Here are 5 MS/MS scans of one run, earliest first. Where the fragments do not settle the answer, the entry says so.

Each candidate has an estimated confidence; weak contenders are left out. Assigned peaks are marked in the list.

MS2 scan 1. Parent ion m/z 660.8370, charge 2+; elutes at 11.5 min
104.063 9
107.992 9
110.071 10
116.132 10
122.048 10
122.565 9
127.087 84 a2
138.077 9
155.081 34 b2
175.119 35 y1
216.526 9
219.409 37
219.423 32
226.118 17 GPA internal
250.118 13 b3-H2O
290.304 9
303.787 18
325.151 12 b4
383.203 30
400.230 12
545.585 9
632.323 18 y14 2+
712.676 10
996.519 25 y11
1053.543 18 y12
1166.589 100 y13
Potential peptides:
* GPP(ox)GPAGANGAP(ox)GLR - doubtful

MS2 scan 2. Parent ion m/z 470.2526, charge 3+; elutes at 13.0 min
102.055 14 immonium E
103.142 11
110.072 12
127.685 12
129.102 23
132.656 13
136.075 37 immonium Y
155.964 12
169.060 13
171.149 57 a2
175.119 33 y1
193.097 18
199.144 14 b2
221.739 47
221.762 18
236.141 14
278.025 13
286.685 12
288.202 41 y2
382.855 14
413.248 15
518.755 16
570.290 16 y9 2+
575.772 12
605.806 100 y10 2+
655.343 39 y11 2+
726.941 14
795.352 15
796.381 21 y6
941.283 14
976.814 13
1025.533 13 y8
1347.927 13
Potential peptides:
* VVANSK(me)ESYELR - fairly confident
Modifications: methylation on K6; Precursor error: +0.1 ppm

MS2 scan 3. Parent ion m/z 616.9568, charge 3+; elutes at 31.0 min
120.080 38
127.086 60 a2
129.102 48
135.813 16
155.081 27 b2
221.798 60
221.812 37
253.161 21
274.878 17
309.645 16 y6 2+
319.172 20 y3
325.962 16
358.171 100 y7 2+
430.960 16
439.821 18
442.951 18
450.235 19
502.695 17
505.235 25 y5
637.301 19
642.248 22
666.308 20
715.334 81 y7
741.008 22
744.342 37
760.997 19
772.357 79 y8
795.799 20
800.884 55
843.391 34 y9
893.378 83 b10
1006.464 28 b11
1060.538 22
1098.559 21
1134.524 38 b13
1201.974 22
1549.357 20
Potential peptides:
* GPP(ox)GPM(ox)GPP(ox)GLAGPP(ox)GESGR - doubtful
* GPP(ox)GP(ox)M(ox)GPPGLAGPP(ox)GESGR - doubtful
* GPP(ox)GP(ox)MGPP(ox)GLAGPP(ox)GESGR - doubtful
* GPP(ox)GPMGP(ox)P(ox)GLAGPP(ox)GESGR - doubtful
The peaks do not settle the modification site.

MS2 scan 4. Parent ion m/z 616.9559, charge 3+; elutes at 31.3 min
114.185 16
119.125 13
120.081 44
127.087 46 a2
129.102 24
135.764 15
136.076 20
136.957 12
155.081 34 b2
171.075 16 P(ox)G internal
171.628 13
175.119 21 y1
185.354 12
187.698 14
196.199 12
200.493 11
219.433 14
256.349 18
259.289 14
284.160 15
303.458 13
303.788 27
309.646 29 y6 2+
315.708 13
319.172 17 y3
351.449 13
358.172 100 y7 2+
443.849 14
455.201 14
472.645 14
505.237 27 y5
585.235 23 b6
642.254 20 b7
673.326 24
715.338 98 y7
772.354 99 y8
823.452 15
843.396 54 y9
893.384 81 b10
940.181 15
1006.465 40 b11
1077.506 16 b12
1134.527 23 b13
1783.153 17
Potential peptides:
* GPP(ox)GP(ox)M(ox)GPPGLAGPP(ox)GESGR - doubtful
* GP(ox)P(ox)GPM(ox)GPPGLAGPP(ox)GESGR - doubtful
* GP(ox)P(ox)GP(ox)MGPPGLAGPP(ox)GESGR - doubtful
* GPP(ox)GPM(ox)GPP(ox)GLAGPP(ox)GESGR - doubtful
The peaks do not settle the modification site.

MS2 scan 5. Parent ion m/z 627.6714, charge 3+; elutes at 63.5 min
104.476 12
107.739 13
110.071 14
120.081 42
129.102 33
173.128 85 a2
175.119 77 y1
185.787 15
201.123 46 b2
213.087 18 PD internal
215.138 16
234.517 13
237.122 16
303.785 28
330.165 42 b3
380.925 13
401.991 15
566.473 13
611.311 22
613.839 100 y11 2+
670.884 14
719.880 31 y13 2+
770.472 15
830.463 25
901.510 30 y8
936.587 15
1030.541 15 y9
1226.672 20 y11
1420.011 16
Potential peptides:
* TVEIPDPVEAGEEVK(me)VR - leaning
* TVEIPDPVEAGE(me)EVKVR - doubtful
* TVEIPDPVEAGEE(me)VKVR - doubtful
The peaks do not settle the modification site.

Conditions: Sample source (organism): Homo sapiens. Sample details: material: lung tissue, laser capture microdissected; clinical group: idiopathic pulmonary fibrosis. Digested with trypsin. Data were collected with HCD fragmentation on Q Exactive HF.